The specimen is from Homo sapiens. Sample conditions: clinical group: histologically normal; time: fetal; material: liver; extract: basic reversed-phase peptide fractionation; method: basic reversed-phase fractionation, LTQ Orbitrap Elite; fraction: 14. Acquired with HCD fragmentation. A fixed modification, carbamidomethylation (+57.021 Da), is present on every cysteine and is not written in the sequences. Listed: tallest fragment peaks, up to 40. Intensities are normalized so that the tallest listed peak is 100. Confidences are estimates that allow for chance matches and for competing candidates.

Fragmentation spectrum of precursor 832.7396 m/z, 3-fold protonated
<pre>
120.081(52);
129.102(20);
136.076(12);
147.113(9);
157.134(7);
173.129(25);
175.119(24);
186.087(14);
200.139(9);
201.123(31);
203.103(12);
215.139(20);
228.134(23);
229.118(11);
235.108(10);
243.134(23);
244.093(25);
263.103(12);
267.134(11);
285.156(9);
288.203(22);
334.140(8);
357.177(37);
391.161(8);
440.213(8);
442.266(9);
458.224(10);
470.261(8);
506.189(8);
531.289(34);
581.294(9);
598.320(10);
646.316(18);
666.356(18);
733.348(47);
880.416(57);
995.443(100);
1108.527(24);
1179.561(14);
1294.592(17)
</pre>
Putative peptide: IENLGATLDQFDAIDFSDNEIR
Match confidence: secure, 99%
PTMs: none; Monoisotopic mass: 2495.1816 Da; Precursor error: +6.1 ppm; Share of listed intensity explained: 84%; Bond coverage: 14 of 21; Protein match: U2 small nuclear ribonucleoprotein A' (SNRPA1, P09661); Species: Homo sapiens; Neutral mass: 2495.197 Da; Order not shown by the fragments: I1-E2, G5-A6, T7-F11, N19-E20
Fragment assignments:
  175.119 y1
  288.203 y2
  531.289 y4
  646.316 y5
  733.348 y6
  880.416 y7
  995.443 y8
  1108.527 y9
  1179.561 y10
  1294.592 y11
  243.134 b2
  357.177 b3
  470.261 b4
  598.320 b6
  581.294 b6-NH3
  215.139 a2
  442.266 a4
  200.139 int(NL-CO)
  201.123 int(LD-CO)
  228.134 int(NL)
  229.118 int(LD)
  235.108 int(FS)
  244.093 int(EN)
  263.103 int(FD)
  285.156 int(NLG)
  334.140 int(FDA)
  391.161 int(DQF)
  458.224 int(TLDQ)
  506.189 int(DQFD)
  120.081 immonium F